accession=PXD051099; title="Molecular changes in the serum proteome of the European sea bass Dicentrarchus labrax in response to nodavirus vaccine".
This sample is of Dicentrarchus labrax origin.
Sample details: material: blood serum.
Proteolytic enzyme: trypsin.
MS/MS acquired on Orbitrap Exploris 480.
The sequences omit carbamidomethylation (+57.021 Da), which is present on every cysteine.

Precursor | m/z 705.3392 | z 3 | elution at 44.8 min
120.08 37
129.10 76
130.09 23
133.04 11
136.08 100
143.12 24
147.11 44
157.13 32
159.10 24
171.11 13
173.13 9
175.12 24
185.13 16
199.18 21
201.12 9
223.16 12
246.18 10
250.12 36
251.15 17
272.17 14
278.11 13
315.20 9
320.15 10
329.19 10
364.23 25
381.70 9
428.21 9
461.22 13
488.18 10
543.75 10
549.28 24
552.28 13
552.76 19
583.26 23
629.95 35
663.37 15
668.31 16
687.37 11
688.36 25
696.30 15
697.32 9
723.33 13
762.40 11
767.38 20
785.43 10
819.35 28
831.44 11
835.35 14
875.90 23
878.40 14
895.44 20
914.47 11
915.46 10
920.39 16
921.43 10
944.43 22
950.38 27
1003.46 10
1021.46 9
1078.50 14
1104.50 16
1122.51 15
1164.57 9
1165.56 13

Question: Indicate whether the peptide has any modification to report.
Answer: No modification to report.

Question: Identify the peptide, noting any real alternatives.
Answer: LIHLDLEDSKDCENDAVK (99%)

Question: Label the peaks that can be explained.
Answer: 129.10 -> y1-H2O, 147.11 -> y1, 629.95 -> y16³⁺, 819.35 -> y14²⁺, 950.38 -> y8, 364.23 -> b3, 130.09 -> y1-NH3, 583.26 -> y10²⁺, 875.90 -> y15²⁺, 944.43 -> y16²⁺, 199.18 -> a2, 835.35 -> y7, 1078.50 -> y9, 133.04 -> Imm-C(cam), 246.18 -> y2